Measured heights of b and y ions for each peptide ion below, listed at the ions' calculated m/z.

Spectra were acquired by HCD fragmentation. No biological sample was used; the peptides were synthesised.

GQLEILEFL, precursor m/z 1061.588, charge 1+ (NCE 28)
(132.102, 5) y1,
(186.087, 41) b2,
(279.170, 22) y2,
(299.171, 68) b3,
(428.214, 100) b4,
(541.298, 87) b5,
(654.382, 34) b6,
(783.425, 41) b7,
(930.493, 65) b8

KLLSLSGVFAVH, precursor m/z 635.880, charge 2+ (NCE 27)
(156.077, 100) y1,
(242.186, 14) b2,
(255.145, 18) y2,
(326.182, 8) y3,
(355.270, 15) b3,
(399.758, 1) b8^2,
(442.302, 6) b4,
(473.251, 9) y4,
(508.811, 2) b10^2,
(515.290, 1) y10^2,
(555.386, 15) b5,
(571.832, 1) y11^2,
(572.319, 3) y5,
(629.341, 12) y6,
(642.419, 7) b6,
(699.440, 2) b7,
(716.373, 26) y7,
(798.508, 9) b8,
(829.457, 11) y8,
(916.489, 29) y9,
(945.577, 6) b9,
(1016.614, 16) b10,
(1029.573, 34) y10,
(1115.682, 41) b11,
(1142.657, 13) y11

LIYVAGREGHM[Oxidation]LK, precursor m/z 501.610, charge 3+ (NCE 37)
(147.113, 37) y1,
(227.175, 56) b2,
(260.197, 38) y2,
(301.160, 1) y5^2,
(390.239, 7) b3,
(407.232, 20) y3,
(472.243, 9) y8^2,
(507.761, 50) y9^2,
(544.291, 2) y4,
(557.295, 48) y10^2,
(601.313, 4) y5,
(638.827, 100) y11^2,
(695.369, 13) y12^2,
(730.355, 3) y6,
(943.478, 7) y8,
(1014.515, 29) y9,
(1113.583, 7) y10

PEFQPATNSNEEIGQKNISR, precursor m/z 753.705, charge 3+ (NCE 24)
(175.119, 1) y1,
(227.103, 20) b2,
(262.151, 1) y2,
(374.171, 10) b3,
(401.730, 1) y7^2,
(458.272, 3) y8^2,
(489.278, 2) y4,
(502.230, 26) b4,
(522.793, 1) y9^2,
(670.320, 1) b6,
(687.852, 1) y12^2,
(744.874, 5) y13^2,
(771.367, 1) b7,
(795.398, 3) y14^2,
(802.453, 6) y7,
(830.916, 4) y15^2,
(879.442, 100) y16^2,
(915.537, 2) y8,
(943.472, 8) y17^2,
(999.482, 2) b18^2,
(1017.006, 21) y18^2,
(1081.527, 4) y19^2,
(1344.570, 1) b12